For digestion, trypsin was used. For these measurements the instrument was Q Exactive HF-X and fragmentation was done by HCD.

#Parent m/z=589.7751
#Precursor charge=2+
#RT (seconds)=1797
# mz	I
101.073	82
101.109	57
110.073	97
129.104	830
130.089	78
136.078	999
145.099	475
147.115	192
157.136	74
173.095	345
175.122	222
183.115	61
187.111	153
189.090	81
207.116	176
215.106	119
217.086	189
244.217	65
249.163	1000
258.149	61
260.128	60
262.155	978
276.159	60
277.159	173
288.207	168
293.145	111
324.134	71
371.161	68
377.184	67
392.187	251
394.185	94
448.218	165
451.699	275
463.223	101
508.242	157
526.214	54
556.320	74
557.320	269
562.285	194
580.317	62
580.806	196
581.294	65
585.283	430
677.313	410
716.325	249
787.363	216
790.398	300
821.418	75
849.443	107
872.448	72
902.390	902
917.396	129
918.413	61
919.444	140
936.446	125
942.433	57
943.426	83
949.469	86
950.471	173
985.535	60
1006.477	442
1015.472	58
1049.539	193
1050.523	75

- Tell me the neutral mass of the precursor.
  Take the m/z, subtract 1.00728, multiply what remains by 2, and you get 1177.536 Da.

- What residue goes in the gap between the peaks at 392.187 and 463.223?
  Spacing 71.036 -> alanine (A), residue mass 71.037.

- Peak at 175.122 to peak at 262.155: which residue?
  The gap comes to 87.033. The residue that fits is serine (S), residue mass 87.032.

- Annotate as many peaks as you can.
  175.122: y1 +R | 262.155: y2 +S | 377.184: y3 +D | 448.218: y4 +A | 585.283: y5 +H | 293.145: y5^2 | 716.325: y6 +M | 787.363: y7 +A | 394.185: y7^2 | 902.390: y8 +D | 451.699: y8^2 | 1015.472: y9 +I | 508.242: y9^2 | 277.159: b2 +YI | 392.187: b3 +D | 463.223: b4 +A | 917.396: b8 | 249.163: a2 | 324.134: int(HAD) | 110.073: imm H | 136.078: imm Y

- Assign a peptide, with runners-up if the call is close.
  YIDAMHADSR
Match probability: 99%
Other candidates: none

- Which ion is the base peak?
  m/z 249.163 is due to a2, that is, the first 2 residues (YI), charge 1+, minus CO.

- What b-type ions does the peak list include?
  b2, b3, b4 and b8.

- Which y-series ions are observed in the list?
  y1, y2, y3, y4, y5, y6, y7, y8 and y9.